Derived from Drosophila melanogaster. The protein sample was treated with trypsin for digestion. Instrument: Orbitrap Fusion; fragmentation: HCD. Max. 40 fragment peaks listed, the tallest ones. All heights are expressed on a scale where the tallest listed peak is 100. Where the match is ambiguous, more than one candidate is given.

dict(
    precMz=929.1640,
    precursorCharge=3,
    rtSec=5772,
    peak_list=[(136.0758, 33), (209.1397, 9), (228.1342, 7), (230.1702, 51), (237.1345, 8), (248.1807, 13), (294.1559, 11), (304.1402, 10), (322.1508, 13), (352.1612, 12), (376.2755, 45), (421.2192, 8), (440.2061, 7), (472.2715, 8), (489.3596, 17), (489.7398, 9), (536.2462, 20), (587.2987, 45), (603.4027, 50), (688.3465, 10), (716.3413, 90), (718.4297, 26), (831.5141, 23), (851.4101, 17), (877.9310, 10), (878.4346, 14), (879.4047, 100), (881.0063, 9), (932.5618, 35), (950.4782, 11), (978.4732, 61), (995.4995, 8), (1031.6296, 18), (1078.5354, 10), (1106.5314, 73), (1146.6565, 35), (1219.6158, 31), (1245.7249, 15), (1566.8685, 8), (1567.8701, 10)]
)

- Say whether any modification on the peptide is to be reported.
  Yes. Modification entry: a TMT 6/10/11-plex tag on the N-terminus and a TMT 6/10/11-plex tag on K21.

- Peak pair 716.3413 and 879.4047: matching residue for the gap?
  Delta = 163.0634; match: tyrosine (Y) (residue mass 163.0633).

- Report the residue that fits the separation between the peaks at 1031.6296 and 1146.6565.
  A gap of 115.0269 fits aspartate (D), residue mass 115.0269.

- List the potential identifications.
  [TMT6plex]-GNADEYVQLPSHVDVTLDNLK[TMT6plex] [0.99]

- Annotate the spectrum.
  - b_6, 879.4047
- b_5, 716.3413
- b_8, 1106.5314
- b_7, 978.4732
- cleaved tag, 230.1702
- y_3, 603.4027
- y_1, 376.2755
- b_4, 587.2987
- y_8, 1146.6565
- y_6, 932.5618
- Imm-Y, 136.0758
- b_9, 1219.6158
- y_4, 718.4297
- y_5, 831.5141
- int PSHVD, 536.2462
- y_7, 1031.6296
- y_2, 489.3596
- a_6, 851.4101
- y_9, 1245.7249
- b_14^2+ 13C, 878.4346
- int PSH, 322.1508
- int HVD, 352.1612
- a_7, 950.4782
- y_12 13C, 1567.8701
- b_14^2+, 877.9310
- a_8, 1078.5354
- a_5, 688.3465
- int PSH-H2O, 304.1402
- int HV-CO, 209.1397
- y_12, 1566.8685
- int PSHV, 421.2192
- b_3, 472.2715
- int HV, 237.1345
- int VQ, 228.1342

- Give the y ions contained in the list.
  y1, y2, y3, y4, y5, y6, y7, y8, y9 and y12.

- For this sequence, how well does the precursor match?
  Computed m/z 929.1639, giving +0.1 ppm error.